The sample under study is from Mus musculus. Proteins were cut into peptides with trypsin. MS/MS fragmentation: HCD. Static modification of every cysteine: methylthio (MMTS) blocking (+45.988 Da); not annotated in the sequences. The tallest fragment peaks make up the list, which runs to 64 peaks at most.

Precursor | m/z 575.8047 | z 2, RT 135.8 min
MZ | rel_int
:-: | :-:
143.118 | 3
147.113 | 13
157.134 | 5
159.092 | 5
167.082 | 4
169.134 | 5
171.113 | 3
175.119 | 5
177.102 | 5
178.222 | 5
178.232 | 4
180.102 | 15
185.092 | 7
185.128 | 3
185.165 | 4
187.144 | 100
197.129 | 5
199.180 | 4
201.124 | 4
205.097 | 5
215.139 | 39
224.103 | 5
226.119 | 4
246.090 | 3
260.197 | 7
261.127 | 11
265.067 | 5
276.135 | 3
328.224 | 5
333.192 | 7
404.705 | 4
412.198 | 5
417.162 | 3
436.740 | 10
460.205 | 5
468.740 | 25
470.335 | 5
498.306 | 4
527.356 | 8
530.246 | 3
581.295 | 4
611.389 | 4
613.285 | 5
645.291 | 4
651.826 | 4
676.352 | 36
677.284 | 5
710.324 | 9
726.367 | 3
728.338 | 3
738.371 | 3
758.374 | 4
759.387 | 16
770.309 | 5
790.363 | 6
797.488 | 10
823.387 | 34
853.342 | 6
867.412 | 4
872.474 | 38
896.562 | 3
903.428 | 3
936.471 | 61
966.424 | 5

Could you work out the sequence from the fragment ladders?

The 2+ precursor ion, m/z 575.8047, has neutral mass 1149.595 Da.

y ions: C-terminus first, starting mass water plus a proton (19.018):
y1 147.113: +128.095 = K
y2 260.197: +113.084 = L/I
y4 470.335: +210.138 = a gap that fits L/I + P (order open)
y5 527.356: +57.021 = G
y6 676.352: +148.996 = C(+45.99)
y7 823.387: +147.035 = M(+15.99)
y8 936.471: +113.084 = L/I
Remaining mass between the last y ion and MH+: 214.13 = a gap that fits L/I + T (order open)

With a proton (1.007) as the starting point, the b ladder from the N-terminus reads:
b2 215.139: +214.132 = a gap that fits L/I + T (order open)
b3 328.224: +113.085 = L/I

What the steps support is (214.132 Da)LM(ox)CG(210.138 Da)LK; they leave the rest open. L = Leu or Ile.

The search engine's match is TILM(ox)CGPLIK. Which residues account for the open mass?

TI weighs 214.132, for the gap of 214.132.
PL weighs 210.137, for the gap of 210.138.
Calculated mass 1149.596 Da; observed 1149.595 Da.

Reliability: confident, 99%
Identified fragments:
| m/z | ion |
|---|---|
| 147.11 | y1 |
| 187.14 | a2 |
| 197.13 | b2-H2O |
| 215.14 | b2 |
| 260.20 | y2 |
| 261.13 | internal LM(ox) |
| 328.22 | b3 |
| 412.20 | y7^2 |
| 417.16 | internal CGPL |
| 436.74 | y8-CH4SO^2 |
| 468.74 | y8^2 |
| 470.34 | y4 |
| 527.36 | y5 |
| 676.35 | y6 |
| 759.39 | y7-CH4SO |
| 823.39 | y7 |
| 872.47 | y8-CH4SO |
| 936.47 | y8 |